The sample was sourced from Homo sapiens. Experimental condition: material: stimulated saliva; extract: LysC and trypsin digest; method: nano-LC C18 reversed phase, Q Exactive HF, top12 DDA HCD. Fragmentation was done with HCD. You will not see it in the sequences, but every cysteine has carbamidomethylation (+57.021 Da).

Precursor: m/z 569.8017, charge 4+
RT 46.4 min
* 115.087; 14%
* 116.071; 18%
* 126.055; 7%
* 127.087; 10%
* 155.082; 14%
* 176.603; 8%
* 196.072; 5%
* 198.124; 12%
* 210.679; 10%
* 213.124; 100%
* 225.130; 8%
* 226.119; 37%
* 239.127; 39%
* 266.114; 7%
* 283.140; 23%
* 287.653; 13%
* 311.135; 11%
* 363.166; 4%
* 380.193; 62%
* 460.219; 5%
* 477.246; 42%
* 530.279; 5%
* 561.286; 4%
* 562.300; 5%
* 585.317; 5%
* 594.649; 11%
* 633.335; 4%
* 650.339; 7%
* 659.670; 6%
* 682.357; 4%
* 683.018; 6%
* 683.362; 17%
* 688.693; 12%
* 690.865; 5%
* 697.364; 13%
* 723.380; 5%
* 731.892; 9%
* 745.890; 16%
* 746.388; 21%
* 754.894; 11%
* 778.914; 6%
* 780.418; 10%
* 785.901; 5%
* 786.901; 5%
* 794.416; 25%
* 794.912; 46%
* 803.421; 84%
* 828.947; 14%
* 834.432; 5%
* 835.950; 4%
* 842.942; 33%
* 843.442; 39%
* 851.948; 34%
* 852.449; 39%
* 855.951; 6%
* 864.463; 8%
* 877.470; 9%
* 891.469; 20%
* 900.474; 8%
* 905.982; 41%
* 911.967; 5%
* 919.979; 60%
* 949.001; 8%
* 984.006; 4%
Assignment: PQGPPPPPQGGRPHRPPQGQPP [almost certain]
Calculated monoisotopic mass: 2275.1723 Da
Precursor mass error: +2.4 ppm
Protein's organism: Homo sapiens
Observed mass: 2275.178 Da
Order not fixed by the main ion series: P1-Q2, G10-R15, P16-Q20
Fragment matches: {"y1": 116.071, "int GP-CO": 127.087, "int GP": 155.082, "a2": 198.124, "y2": 213.124, "b2": 226.119, "b3-NH3": 266.114, "b3": 283.140, "b4-NH3": 363.166, "b4": 380.193, "b5-NH3": 460.219, "b5": 477.246, "y13-NH3++": 682.357, "b20+++": 688.693, "y13++": 690.865, "y14-NH3++": 746.388, "y14++": 754.894, "b15++": 778.914, "y15-NH3++": 794.912, "y15++": 803.421, "y16-NH3++": 843.442, "y16++": 851.948, "y16++ 13C": 852.449, "y17++": 900.474, "y18++": 949.001}